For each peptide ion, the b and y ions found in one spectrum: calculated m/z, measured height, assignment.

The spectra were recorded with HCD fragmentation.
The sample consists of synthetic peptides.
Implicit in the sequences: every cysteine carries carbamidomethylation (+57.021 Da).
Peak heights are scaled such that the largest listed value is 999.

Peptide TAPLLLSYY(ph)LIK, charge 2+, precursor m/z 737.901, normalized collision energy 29
147.113 50 y1
173.092 60 b2
260.197 20 y2
270.145 50 b3
373.281 20 y3
383.229 60 b4
496.313 50 b5
609.397 30 b6
616.311 40 y4
651.859 999 y10^2
687.378 20 y11^2
779.374 100 y5
866.406 480 y6
979.490 509 y7
1092.574 470 y8
1205.658 110 y9
1302.711 150 y10

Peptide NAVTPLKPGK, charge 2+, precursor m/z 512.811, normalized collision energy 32
147.113 90 y1
186.087 789 b2
204.134 40 y2
285.156 709 b3
301.187 470 y3
320.213 240 y6^2
370.737 110 y7^2
386.203 170 b4
420.271 30 y8^2
429.282 150 y4
455.790 50 y9^2
542.366 40 y5
639.419 949 y6
740.466 999 y7
839.535 390 y8
910.572 20 y9

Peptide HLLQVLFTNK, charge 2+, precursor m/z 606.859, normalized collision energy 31
147.113 300 y1
251.150 999 b2
261.156 250 y2
352.726 40 b6^2
362.203 290 y3
364.234 140 b3
476.784 10 b8^2
492.293 170 b4
509.272 260 y4
591.361 360 b5
622.356 170 y5
704.445 320 b6
721.424 130 y6
849.483 170 y7
851.514 150 b7
952.561 70 b8
962.567 789 y8
1066.604 50 b9
1075.651 250 y9

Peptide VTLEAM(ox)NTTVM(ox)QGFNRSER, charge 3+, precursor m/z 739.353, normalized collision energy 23
201.123 368 b2
443.250 210 b4
514.287 53 b5
670.822 105 y11^2
721.346 210 y12^2
778.368 315 y13^2
851.885 473 y14^2
887.404 946 y15^2
951.925 999 y16^2
1008.467 841 y17^2
1058.991 210 y18^2

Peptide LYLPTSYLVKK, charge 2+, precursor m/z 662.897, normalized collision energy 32
147.113 40 y1
275.208 70 y2
277.155 999 b2
374.276 40 y3
390.239 60 b3
468.282 390 y8^2
487.360 30 y4
524.824 170 y9^2
650.424 20 y5
675.371 20 b6
737.456 60 y6
838.503 90 y7
935.556 829 y8
1048.640 160 y9
1211.703 30 y10

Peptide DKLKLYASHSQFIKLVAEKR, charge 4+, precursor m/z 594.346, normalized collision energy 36
175.119 659 y1
244.129 360 b2
301.685 140 y5^2
303.214 470 y2
357.213 210 b3
432.257 210 y3
503.294 999 y4
572.311 290 b10^2
602.362 929 y5
659.896 210 y11^2
709.875 340 b12^2
715.446 529 y6
728.425 230 y12^2
766.417 210 b13^2
807.460 200 y14^2
843.541 330 y7
888.991 170 y15^2

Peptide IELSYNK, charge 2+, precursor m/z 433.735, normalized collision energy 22
243.134 559 b2
261.156 30 y2
312.671 10 y5^2
356.218 30 b3
424.219 50 y3
511.251 190 y4
606.313 20 b5
624.335 999 y5
753.378 360 y6

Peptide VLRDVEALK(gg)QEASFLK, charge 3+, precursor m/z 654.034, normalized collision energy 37
147.113 480 y1
213.160 100 b2
260.197 290 y2
369.261 60 b3
407.265 140 y3
484.288 160 b4
494.297 200 y4
532.790 60 y8^2
565.334 300 y5
583.356 140 b5
694.377 390 y6
712.399 839 b6
777.418 30 b13^2
783.436 999 b7
822.436 420 y7
896.520 869 b8
1064.573 190 y8
1138.658 60 b9